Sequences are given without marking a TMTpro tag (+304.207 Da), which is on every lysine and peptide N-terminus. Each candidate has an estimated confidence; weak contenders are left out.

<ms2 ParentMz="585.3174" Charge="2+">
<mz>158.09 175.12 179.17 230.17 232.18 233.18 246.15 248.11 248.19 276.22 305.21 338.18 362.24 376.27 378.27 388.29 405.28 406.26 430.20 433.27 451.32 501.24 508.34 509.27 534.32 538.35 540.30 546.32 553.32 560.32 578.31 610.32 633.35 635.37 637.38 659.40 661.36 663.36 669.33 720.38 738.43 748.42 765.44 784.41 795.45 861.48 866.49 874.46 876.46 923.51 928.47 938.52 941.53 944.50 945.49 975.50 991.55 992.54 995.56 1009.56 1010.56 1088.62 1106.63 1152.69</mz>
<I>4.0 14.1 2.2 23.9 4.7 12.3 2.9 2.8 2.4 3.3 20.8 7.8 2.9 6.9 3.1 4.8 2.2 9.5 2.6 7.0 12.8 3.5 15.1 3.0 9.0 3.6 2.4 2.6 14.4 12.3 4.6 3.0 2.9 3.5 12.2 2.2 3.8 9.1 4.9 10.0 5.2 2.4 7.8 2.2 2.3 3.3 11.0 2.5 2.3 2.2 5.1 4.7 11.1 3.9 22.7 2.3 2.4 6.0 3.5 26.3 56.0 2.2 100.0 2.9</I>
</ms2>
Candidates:
1. GM[Oxidation]TLNSAR [0.90]
Theoretical neutral mass: 1168.6195 Da
Intensity explained: 16%
Bond coverage: 5 of 7
Protein: Solute carrier family 25 member 45 (Slc25a45, Q8CFJ7)
Species: Mus musculus
Precursor neutral mass: 1168.620 Da
Explained peaks: y1-NH3 = 158.09, y1 = 175.12, y2 = 246.15, cleaved tag = 305.21, b1 = 362.24, y4-NH3 = 430.20, b2 = 509.27, b3-CH4SO = 546.32, p-CH4SO 2+ = 553.32, y5 = 560.32, b3 = 610.32, b4-CH4SO = 659.40, y6 = 661.36

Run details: The biological source of the sample is Mus musculus. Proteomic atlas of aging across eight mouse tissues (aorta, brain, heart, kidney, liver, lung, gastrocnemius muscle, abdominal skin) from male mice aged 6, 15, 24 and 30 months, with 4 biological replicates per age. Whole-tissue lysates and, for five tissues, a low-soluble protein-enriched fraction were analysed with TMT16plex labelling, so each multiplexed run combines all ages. Recorded for this sample: strain: C57BL/6J; genotype: wild type; mixed in run: ages 6, 15, 24 and 30 months. The digest was prepared with trypsin. Instrument | Orbitrap Fusion Lumos.